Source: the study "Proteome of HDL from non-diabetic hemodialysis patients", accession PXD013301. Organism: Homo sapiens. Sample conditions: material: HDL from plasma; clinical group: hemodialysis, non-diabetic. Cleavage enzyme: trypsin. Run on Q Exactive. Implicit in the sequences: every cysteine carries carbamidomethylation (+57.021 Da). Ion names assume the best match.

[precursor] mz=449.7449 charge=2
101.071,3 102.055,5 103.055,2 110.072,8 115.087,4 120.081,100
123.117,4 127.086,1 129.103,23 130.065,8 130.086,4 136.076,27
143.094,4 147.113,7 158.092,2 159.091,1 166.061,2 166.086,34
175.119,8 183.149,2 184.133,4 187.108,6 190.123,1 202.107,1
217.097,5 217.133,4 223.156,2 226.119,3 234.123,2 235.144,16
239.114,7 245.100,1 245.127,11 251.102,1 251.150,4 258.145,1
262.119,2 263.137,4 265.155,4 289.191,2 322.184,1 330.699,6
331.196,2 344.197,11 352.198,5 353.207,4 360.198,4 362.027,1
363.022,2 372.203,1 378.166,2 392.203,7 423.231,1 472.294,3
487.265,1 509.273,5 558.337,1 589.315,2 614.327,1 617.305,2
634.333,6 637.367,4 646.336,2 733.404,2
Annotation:
120.081,imm. F
166.086,y1
234.123,a2
262.119,b2
265.155,y2
344.197,internal-PFV
372.203,b3-H2O
472.294,internal-KPFV
487.265,b4
509.273,y4
617.305,b5-NH3
634.333,b5
637.367,y5
733.404,b6
Putative IDs:
1. FNKPFVF - 90%
PTMs: none; Formula: C47H63N9O9; Mass error: +0.4 ppm; Matched intensity: 43%; Bond coverage: 5 of 6; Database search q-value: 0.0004; Protein match: Alpha-1-antitrypsin (SERPINA1, P01009); Location: 390-396; Specificity: one end was not made by the enzyme; Order taken from the database: F1-N2